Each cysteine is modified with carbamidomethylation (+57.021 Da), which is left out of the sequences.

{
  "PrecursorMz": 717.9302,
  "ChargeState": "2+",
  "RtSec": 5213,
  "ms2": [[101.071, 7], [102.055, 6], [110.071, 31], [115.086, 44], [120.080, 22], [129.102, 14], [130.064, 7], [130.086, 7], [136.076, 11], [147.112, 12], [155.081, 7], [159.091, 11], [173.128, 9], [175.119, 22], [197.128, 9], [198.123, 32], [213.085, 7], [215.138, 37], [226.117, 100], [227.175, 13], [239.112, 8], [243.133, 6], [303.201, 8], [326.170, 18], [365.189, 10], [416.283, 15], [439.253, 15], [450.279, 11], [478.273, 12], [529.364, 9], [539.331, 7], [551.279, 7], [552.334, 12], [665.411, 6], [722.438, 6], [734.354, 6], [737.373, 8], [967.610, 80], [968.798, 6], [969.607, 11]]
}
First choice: ELPQPDLIILGVK
Certainty: firm
Mods: none
Monoisotopic mass: 1433.8494 Da
Share of listed intensity explained: 39%
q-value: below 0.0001
Precursor neutral mass: 1433.846 Da
Fragment assignments: immonium Q (101.071), a1 (102.055), y1-H2O (129.102), y1-NH3 (130.086), y1 (147.112), a2 (215.138), b2 (243.133), y3 (303.201), PDL internal (326.170), y4 (416.283), PDLI internal (439.253), y5 (529.364), y10-H2O++ (539.331), PQPDL internal (551.279), PDLII internal (552.334), y9 (967.610)

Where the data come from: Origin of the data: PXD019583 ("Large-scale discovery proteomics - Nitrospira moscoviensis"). The sample was obtained from Nitrospira moscoviensis. Recorded for this sample: run type: fraction series; strain: M-1; genome: NZ_CP011801.1; material: cells; medium: NOB mineral salts medium with nitrite; setting: membrane bioreactor, steady state; extract: soluble protein fraction, high pH reversed-phase fractionated; fraction: high pH fraction 8. The proteins were cleaved with trypsin. Instrument used: Q Exactive.